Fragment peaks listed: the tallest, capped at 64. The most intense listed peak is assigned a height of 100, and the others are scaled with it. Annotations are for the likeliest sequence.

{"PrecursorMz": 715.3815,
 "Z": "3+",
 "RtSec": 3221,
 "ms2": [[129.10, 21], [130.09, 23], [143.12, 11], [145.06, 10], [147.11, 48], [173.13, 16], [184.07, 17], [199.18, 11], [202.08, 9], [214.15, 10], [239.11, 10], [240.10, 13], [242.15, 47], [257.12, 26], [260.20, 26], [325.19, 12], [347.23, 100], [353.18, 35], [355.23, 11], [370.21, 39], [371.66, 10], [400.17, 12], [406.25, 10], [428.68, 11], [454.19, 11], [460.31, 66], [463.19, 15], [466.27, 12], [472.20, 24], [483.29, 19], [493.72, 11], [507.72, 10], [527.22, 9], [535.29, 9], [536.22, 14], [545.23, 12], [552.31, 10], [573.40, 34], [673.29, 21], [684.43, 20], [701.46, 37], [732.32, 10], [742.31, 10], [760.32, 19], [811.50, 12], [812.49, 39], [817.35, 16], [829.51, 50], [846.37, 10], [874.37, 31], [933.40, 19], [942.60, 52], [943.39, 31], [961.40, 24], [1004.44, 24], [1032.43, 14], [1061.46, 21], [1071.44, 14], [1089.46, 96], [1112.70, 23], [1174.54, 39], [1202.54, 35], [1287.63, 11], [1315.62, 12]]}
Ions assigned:
147.11,y1 +K
260.20,y2 +L
347.23,y3 +S
460.31,y4 +L
573.40,y5 +I
701.46,y6 +Q
829.51,y7 +Q
942.60,y8 +L
1112.70,y10 +GL
673.29,b7
760.32,b8 +S
817.35,b9 +G
874.37,b10 +G
961.40,b11 +S
1032.43,b12 +A
1089.46,b13 +G
545.23,b13++
1202.54,b14 +L
1315.62,b15 +L
129.10,y1-H2O
130.09,y1-NH3
684.43,y6-NH3
811.50,y7-H2O
812.49,y7-NH3
406.25,y7-H2O++
742.31,b8-H2O
371.66,b8-H2O++
400.17,b9-H2O++
428.68,b10-H2O++
943.39,b11-H2O
472.20,b11-H2O++
507.72,b12-H2O++
1071.44,b13-H2O
536.22,b13-H2O++
732.32,a8
846.37,a10
933.40,a11
1004.44,a12
1061.46,a13
1174.54,a14
1287.63,a15
145.06,internal GS
184.07,internal GSG-H2O
202.08,internal GSG
214.15,internal LQ-CO
242.15,internal LQ
257.12,internal QQ
355.23,internal LLQ
370.21,internal LQQ
483.29,internal LLQQ
Suggested sequence: EREGSGGSGGSAGLLQQILSLK
Reliability: 99%
Mods: none | Chemical formula: C89H154N28O33 | Error: -0.3 ppm | Cleavages seen: 15 of 21 | Precursor neutral mass: 2143.123 Da

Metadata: Experimental condition: run type: standard. Note that fragmentation was by HCD. Origin: chemical peptide synthesis.